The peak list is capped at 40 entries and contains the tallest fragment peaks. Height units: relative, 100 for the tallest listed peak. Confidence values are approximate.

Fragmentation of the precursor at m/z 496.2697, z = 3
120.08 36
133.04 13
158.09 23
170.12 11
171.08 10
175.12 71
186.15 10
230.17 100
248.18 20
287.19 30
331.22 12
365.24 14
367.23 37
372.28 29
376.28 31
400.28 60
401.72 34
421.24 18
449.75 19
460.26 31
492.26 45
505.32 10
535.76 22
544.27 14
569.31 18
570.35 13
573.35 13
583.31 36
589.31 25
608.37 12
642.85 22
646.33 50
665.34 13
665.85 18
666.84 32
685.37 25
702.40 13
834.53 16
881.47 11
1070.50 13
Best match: [TMT6plex]-GLP[Oxidation]GDRGPP[Oxidation]GFR
How sure: 0.75
Other candidates: nothing close
Measured neutral mass: 1485.787 Da
Marked peaks: intact tag 230.17, y1 175.12, b2 400.28, y6 646.33, y4 492.26, immonium F 120.08, b10++ 583.31, y7++ 401.72, b1 287.19, a2 372.28, y5 589.31, b5 685.37, y1-NH3 158.09, y10-NH3++ 535.76, b7++ 449.75, b6++ 421.24, y10++ 544.27, y10-NH3 1070.50, b4 570.35, b7-NH3 881.47, int(P[Oxidation]G) 171.08

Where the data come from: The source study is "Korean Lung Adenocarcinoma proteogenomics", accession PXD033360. Sample origin: Homo sapiens. Sample details: material: lung tissue; clinical group: never-smoker lung adenocarcinoma without EGFR or ALK alteration; extract: tryptic peptides, high-pH reversed-phase fraction, global proteome; fraction: 14. The digestion used trypsin. Instrument: Q Exactive; fragmentation: HCD.